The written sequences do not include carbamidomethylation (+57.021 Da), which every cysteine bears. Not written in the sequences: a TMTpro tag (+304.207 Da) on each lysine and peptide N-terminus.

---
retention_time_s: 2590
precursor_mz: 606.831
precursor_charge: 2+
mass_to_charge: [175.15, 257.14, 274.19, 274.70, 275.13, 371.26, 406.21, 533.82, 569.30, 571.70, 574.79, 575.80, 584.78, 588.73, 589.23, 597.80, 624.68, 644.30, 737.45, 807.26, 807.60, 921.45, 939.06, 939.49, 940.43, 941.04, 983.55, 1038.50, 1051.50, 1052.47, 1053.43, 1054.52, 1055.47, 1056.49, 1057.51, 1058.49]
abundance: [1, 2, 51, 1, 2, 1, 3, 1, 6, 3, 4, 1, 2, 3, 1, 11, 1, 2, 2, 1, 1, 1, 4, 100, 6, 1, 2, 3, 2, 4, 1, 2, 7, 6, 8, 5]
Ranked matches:
  TYPASDVR, probability 0.99
Elemental formula: C47[13C]7H86N12[15N]2O17 | Matched intensity: 72% | Cleavages seen: 4 of 7 | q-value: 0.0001 | Neutral mass: 1211.647 Da | Order not fixed by the main ion series: P3-D6
Annotation: 274.19 y2 | 406.21 b1 | 569.30 b2 | 597.80 precursor-H2O²⁺ | 921.45 b6-H2O | 939.49 b6 | 940.43 b6 isotope | 1038.50 b7

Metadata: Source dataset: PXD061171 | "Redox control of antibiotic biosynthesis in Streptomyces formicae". The sample was prepared from Streptomyces formicae. Sample details: material: whole-cell biomass; medium: SFM agar; time: 5 days growth. Digestion protease: trypsin. Spectra were recorded on Orbitrap Eclipse using CID fragmentation. The fragment scans are low resolution (about ±0.5 m/z).